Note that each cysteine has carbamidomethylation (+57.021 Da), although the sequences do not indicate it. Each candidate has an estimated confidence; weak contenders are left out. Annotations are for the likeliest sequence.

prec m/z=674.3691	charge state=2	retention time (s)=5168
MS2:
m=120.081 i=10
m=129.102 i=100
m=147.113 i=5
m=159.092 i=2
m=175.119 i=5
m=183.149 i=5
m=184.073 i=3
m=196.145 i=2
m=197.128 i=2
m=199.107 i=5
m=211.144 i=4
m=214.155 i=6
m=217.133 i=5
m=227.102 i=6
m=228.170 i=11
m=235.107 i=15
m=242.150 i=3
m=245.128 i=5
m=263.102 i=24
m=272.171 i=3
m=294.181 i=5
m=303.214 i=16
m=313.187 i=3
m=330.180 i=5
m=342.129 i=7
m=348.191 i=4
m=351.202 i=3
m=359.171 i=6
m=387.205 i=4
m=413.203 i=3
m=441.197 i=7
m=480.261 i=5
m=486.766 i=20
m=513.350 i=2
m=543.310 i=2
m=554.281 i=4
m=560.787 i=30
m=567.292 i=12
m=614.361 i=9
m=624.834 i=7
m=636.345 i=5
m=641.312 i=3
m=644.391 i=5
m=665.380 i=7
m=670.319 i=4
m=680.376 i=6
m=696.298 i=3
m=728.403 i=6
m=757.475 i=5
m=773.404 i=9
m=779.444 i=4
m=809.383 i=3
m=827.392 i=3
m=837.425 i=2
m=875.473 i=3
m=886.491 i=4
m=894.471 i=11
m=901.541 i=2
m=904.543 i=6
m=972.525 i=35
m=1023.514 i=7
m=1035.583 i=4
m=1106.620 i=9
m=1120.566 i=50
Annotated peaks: y1 = 147.11, y2 = 294.18, y3 = 480.26, y4 = 567.29, y5 = 680.38, y6 = 779.44, y7 = 894.47, y8 = 1023.51, y9 = 1120.57, y9(2+) = 560.79, y10(2+) = 624.83, b2 = 228.17, y1-H2O = 129.10, b2-NH3 = 211.14, int PED = 342.13, int ISW = 387.21, int PEDV = 441.20, int PEDVI = 554.28, int PEDVIS = 641.31, imm. F = 120.08, imm. W = 159.09
Leading candidate: VKPEDVISWFK (confidence 99%)
Mods: none
Formula: C65H98N14O17
Precursor error: +0.2 ppm
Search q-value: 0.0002
Order not shown by the fragments: none
Probable co-eluting peptide: QLAMFLMLKPR, charge 2, m/z 674.39; its peaks: y1 = 175.12, b2 = 242.15, y2 = 272.17, b3 = 313.19, y4 = 513.35, y5 = 644.39, y6 = 757.48, y7 = 904.54, y8 = 1035.58, y9 = 1106.62

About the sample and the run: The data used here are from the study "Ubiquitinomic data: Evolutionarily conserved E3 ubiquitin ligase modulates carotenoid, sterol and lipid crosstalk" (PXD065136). The sample was sourced from Phaffia rhodozyma. Recorded for this sample: strain: CBS 6938; genotype: wild type; material: cells; time: 12 h culture; extract: K-ε-GG ubiquitin remnant peptide enrichment. Digest: trypsin. These are HCD spectra acquired on Q Exactive HF-X.